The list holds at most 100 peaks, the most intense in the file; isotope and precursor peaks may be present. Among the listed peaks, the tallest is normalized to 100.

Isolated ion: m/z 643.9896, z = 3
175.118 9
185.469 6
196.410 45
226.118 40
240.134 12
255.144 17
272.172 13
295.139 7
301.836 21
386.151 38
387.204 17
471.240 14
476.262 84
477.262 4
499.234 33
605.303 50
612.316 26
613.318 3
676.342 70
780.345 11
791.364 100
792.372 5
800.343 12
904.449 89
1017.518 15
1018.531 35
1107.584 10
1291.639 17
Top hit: (pyro)-QGVFPQC(cam)IILDAEGFPR, secure, 99%
Modified residues: cyclisation to pyroglutamate on the N-terminus and carbamidomethylation on C7
Calculated monoisotopic mass: 1928.9455 Da
Mass error: +0.8 ppm
Share of listed intensity explained: 79%
Bonds covered: 9 of 16
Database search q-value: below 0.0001
Protein match: Uncharacterized protein (SMACR_02079, A0A8S8ZK81)
Protein positions: 344-360
Organism: Sordaria macrospora
Order not fixed by the main ion series: Q1-C7, G14-F15
What each peak is:
791.36 → y7
904.45 → y8
476.26 → y4
676.34 → y6
605.30 → y5
226.12 → internal PQ
386.15 → internal PQC(cam)
499.23 → internal PQC(cam)I
612.32 → internal PQC(cam)II
387.20 → internal C(cam)II
255.14 → y2-NH3
1017.52 → y9
272.17 → y2
240.13 → a3
800.34 → b7
175.12 → y1
792.37 → y7 isotope
477.26 → y4 isotope
613.32 → internal PQC(cam)II isotope

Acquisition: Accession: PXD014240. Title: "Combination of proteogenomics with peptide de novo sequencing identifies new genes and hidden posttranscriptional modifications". The biological material was derived from Sordaria macrospora. Recorded for this sample: strain: R19027 (wild type); genotype: wild type; genome: PRJNA391581; material: mycelium; time: 7 days; medium: BMM liquid medium; method: trypsin digestion, pH 8. Digestion protease: trypsin.